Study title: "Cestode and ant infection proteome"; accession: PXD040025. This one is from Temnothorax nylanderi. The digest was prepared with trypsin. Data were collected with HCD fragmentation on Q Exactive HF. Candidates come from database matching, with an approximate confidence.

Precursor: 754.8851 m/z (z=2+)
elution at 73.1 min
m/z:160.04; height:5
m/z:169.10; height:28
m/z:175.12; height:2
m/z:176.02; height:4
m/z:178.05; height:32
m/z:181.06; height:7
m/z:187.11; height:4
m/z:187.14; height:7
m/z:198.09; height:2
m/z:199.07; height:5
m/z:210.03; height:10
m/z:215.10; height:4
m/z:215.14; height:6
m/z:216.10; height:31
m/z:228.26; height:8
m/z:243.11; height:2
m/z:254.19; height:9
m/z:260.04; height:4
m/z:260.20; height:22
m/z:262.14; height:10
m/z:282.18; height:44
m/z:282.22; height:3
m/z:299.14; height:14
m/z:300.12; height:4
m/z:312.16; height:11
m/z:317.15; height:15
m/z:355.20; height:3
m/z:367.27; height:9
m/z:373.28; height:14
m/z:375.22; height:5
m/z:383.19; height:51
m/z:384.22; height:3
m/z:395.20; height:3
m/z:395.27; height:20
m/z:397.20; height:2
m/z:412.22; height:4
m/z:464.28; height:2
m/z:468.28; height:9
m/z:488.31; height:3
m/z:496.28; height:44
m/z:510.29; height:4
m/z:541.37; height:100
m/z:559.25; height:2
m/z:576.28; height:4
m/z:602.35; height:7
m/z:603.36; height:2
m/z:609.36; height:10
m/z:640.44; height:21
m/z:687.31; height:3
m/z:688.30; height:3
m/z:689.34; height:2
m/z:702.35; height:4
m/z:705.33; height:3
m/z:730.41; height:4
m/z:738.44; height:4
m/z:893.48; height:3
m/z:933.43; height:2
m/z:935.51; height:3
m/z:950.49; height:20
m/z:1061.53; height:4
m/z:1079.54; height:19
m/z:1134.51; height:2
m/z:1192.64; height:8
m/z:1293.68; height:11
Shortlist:
#1 SQTLEGYQNLIDK (99%)
PTMs: none
Chemical formula: C65H105N17O24
Theoretical neutral mass: 1507.7518 Da
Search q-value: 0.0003
Observed mass: 1507.756 Da
Order not fixed by the main ion series: S1-Q2, D12-K13
Assigned peaks:
m/z:160.04; height:5; ion:?
m/z:169.10; height:28; ion:?
m/z:175.12; height:2; ion:?
m/z:176.02; height:4; ion:?
m/z:178.05; height:32; ion:?
m/z:181.06; height:7; ion:?
m/z:187.11; height:4; ion:?
m/z:187.14; height:7; ion:?
m/z:198.09; height:2; ion:b2-H2O
m/z:199.07; height:5; ion:b2-NH3
m/z:210.03; height:10; ion:?
m/z:215.10; height:4; ion:?
m/z:215.14; height:6; ion:?
m/z:216.10; height:31; ion:b2
m/z:228.26; height:8; ion:?
m/z:243.11; height:2; ion:?
m/z:254.19; height:9; ion:?
m/z:260.04; height:4; ion:?
m/z:260.20; height:22; ion:?
m/z:262.14; height:10; ion:y2
m/z:282.18; height:44; ion:?
m/z:282.22; height:3; ion:?
m/z:299.14; height:14; ion:b3-H2O
m/z:300.12; height:4; ion:b3-NH3
m/z:312.16; height:11; ion:?
m/z:317.15; height:15; ion:b3
m/z:355.20; height:3; ion:?
m/z:367.27; height:9; ion:?
m/z:373.28; height:14; ion:?
m/z:375.22; height:5; ion:y3
m/z:383.19; height:51; ion:?
m/z:384.22; height:3; ion:?
m/z:395.20; height:3; ion:?
m/z:395.27; height:20; ion:?
m/z:397.20; height:2; ion:?
m/z:412.22; height:4; ion:b4-H2O
m/z:464.28; height:2; ion:?
m/z:468.28; height:9; ion:?
m/z:488.31; height:3; ion:y4
m/z:496.28; height:44; ion:?
m/z:510.29; height:4; ion:?
m/z:541.37; height:100; ion:?
m/z:559.25; height:2; ion:?
m/z:576.28; height:4; ion:?
m/z:602.35; height:7; ion:y5
m/z:603.36; height:2; ion:?
m/z:609.36; height:10; ion:?
m/z:640.44; height:21; ion:?
m/z:687.31; height:3; ion:?
m/z:688.30; height:3; ion:?
m/z:689.34; height:2; ion:?
m/z:702.35; height:4; ion:?
m/z:705.33; height:3; ion:?
m/z:730.41; height:4; ion:y6
m/z:738.44; height:4; ion:?
m/z:893.48; height:3; ion:y7
m/z:933.43; height:2; ion:?
m/z:935.51; height:3; ion:?
m/z:950.49; height:20; ion:y8
m/z:1061.53; height:4; ion:y9-H2O
m/z:1079.54; height:19; ion:y9
m/z:1134.51; height:2; ion:?
m/z:1192.64; height:8; ion:y10
m/z:1293.68; height:11; ion:y11